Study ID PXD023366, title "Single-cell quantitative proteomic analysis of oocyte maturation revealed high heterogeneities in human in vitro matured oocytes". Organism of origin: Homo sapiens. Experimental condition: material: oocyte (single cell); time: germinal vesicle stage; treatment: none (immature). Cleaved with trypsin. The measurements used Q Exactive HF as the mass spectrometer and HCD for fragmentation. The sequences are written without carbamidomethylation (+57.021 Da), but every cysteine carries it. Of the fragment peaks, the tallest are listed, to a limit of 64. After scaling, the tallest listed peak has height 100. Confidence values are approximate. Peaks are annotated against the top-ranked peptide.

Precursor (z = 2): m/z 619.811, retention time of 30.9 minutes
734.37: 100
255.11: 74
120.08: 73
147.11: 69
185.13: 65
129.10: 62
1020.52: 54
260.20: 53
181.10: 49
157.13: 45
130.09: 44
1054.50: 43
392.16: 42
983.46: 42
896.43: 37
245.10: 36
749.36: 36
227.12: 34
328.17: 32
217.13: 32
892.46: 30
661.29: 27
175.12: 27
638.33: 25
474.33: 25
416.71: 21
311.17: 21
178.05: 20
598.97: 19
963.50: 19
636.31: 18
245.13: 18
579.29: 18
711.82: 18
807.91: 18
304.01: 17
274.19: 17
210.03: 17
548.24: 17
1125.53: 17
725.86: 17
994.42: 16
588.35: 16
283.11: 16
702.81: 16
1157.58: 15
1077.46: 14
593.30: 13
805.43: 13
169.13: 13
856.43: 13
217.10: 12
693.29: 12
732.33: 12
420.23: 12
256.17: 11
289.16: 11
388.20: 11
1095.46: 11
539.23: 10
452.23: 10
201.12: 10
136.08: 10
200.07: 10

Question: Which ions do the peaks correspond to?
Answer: 175.12 = y(1) +R, 274.19 = y(2) +V, 749.36 = y(6), 896.43 = y(7) +F, 983.46 = y(8) +S, 1054.50 = y(9) +A, 1125.53 = y(10) +A, 185.13 = b(2) +LA, 256.17 = b(3) +A, 732.33 = y(6)-NH3, 157.13 = a(2), 120.08 = immonium F

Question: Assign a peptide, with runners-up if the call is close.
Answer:
#1 LAASFQSMEVR	highly likely
Probable second peptide in the scan: M(ox)PFPVNHGASSEDTLLK, 3+, precursor 620.31. Ions: 147.11 = y(1), 245.10 = b(2), 260.20 = y(2), 392.16 = b(3), 474.33 = y(4), 805.43 = y(7), 892.46 = y(8), 963.50 = y(9), 1020.52 = y(10), 1157.58 = y(11)